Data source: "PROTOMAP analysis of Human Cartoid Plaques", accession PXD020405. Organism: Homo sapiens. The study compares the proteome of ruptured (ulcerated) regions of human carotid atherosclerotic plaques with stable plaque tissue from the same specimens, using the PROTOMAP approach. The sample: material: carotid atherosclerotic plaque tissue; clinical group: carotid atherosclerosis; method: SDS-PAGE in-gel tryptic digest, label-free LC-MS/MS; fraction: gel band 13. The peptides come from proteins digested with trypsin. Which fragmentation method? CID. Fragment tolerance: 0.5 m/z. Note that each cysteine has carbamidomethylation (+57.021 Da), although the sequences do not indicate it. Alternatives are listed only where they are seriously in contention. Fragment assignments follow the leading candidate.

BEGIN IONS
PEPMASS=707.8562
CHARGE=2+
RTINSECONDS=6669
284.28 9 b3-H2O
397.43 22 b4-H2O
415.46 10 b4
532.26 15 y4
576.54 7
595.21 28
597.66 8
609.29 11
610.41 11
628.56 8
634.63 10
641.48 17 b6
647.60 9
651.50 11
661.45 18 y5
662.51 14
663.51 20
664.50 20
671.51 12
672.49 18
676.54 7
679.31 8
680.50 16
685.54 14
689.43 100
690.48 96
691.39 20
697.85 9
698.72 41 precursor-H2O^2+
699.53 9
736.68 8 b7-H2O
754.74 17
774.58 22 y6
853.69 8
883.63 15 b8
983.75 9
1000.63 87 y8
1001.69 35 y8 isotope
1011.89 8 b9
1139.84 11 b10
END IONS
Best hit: TLSLPELEQQQE
Conf.: firm, 99%
Mods: none
Chemical formula: C60H99N15O24
Monoisotopic mass: 1413.6987 Da
Precursor mass error: -0.6 ppm
Intensity explained: 39%
Backbone bonds with an ion: 6 of 11
Protein: Apolipoprotein A-IV (APOA4, P06727)
Species: Homo sapiens
Cleavage: one end was not made by the enzyme
Stretches of unproven order: T1-L4, P5-E6, Q11-E12